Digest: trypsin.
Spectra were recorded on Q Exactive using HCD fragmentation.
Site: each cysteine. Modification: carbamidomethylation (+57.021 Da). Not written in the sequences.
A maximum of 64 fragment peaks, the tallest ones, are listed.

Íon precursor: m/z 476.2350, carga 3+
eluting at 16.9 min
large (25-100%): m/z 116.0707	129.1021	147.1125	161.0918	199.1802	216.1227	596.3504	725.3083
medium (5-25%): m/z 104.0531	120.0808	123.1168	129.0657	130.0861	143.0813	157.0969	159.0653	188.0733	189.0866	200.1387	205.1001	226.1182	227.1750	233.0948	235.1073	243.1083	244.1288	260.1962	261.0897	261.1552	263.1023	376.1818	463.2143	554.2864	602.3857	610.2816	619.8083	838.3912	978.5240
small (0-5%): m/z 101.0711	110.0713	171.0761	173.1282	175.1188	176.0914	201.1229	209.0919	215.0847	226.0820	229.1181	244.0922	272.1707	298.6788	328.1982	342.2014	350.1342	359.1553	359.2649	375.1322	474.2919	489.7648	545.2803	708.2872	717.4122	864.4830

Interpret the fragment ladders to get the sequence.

The precursor sits at m/z 476.2350 with charge 3+, so the neutral mass is 1425.683 Da.

Starting from water plus a proton (19.018), the y series reads from the C-terminus:
y1 147.1125: +128.0947 = K
y2 260.1962: +113.0837 = L/I
y3 359.2649: +99.0687 = V
y4 474.2919: +115.0270 = D
y5 602.3857: +128.0938 = K
y6 717.4122: +115.0265 = D
y7 864.4830: +147.0708 = F
y8 978.5240: +114.0410 = N
Step from the last y ion to MH+: 448.17 = a gap that this step does not resolve

Sequence with mass gaps: {448.17}NFDKDVLK. I and L are not distinguished.

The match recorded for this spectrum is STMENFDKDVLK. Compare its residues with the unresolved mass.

448.17 Da is STME, whose residues add up to 448.163.
Calculated mass 1425.681 Da; observed 1425.683 Da.

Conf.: very high
Assignments:
147.11	y_1
260.20	y_2
359.26	y_3
474.29	y_4
602.39	y_5
717.41	y_6
864.48	y_7
978.52	y_8
489.76	y_8 2+
554.29	y_9 2+
619.81	y_10 2+
189.09	b_2
129.10	y_1-H2O
130.09	y_1-NH3
545.28	y_9-H2O 2+
171.08	b_2-H2O
161.09	a_2
359.16	int. DKD
375.13	int. MEN
104.05	Imm-M
120.08	Imm-F